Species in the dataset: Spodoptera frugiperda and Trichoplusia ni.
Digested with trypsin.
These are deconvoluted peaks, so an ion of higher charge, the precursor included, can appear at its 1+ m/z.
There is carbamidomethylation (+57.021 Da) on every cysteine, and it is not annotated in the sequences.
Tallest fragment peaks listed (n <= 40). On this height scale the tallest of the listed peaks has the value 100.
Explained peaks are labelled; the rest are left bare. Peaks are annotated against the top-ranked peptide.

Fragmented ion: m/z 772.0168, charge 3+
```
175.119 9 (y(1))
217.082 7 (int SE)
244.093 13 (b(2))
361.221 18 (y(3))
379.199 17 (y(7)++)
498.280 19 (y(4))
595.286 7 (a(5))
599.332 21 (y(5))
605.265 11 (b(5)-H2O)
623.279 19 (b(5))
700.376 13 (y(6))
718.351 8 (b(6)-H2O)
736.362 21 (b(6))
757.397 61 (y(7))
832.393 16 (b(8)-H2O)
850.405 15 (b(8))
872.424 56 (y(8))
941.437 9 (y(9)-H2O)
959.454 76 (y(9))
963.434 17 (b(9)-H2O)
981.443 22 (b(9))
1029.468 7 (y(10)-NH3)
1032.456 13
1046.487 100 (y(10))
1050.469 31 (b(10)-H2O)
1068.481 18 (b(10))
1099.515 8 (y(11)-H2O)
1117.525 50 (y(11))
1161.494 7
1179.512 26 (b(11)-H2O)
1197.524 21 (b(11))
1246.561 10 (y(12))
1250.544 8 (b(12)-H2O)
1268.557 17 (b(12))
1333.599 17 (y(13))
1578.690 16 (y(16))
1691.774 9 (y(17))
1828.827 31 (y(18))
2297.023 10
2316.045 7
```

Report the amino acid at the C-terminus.
Arginine, symbol R.

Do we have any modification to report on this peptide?
The answer is no.

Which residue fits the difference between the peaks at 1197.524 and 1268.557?
Here the gap is 71.033, a match for alanine (A) with its residue mass of 71.037.

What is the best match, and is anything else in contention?
* ENLEHLGGMSEASSDGTTHSVR: very high

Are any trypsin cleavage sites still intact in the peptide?
Zero.

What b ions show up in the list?
b2, b5, b6, b8, b9, b10, b11 and b12.